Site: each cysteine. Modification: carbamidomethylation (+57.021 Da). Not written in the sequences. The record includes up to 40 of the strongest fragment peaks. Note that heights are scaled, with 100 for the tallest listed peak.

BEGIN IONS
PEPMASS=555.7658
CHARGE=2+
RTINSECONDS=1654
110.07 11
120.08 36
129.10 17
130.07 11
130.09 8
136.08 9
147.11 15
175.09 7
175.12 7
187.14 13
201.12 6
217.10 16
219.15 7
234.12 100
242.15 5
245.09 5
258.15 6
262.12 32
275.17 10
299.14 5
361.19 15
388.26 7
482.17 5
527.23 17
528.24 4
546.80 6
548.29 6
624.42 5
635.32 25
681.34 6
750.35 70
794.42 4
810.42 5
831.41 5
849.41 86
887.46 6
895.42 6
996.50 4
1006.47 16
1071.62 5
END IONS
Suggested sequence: NFVDSCLQK
Est. probability: 99%
PTMs: only the fixed ones | Calculated mass: 1109.5175 Da | Error: -0.4 ppm | Bonds covered: 7 of 8 | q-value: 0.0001
Fragment ions:
- 120.08: imm. F
- 129.10: y1-H2O
- 130.09: y1-NH3
- 147.11: y1
- 234.12: a2
- 242.15: LQ internal
- 245.09: b2-NH3
- 258.15: y2-NH3
- 262.12: b2
- 275.17: y2
- 361.19: b3
- 388.26: y3
- 548.29: y4
- 635.32: y5
- 750.35: y6
- 849.41: y7

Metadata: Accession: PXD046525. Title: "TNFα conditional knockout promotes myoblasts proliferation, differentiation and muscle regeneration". The sample was obtained from Mus musculus. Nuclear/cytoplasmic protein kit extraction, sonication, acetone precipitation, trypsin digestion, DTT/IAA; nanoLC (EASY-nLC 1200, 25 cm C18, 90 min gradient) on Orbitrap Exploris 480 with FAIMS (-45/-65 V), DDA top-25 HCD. The proteins had been digested by trypsin. Data were collected with HCD fragmentation on Orbitrap Exploris 480.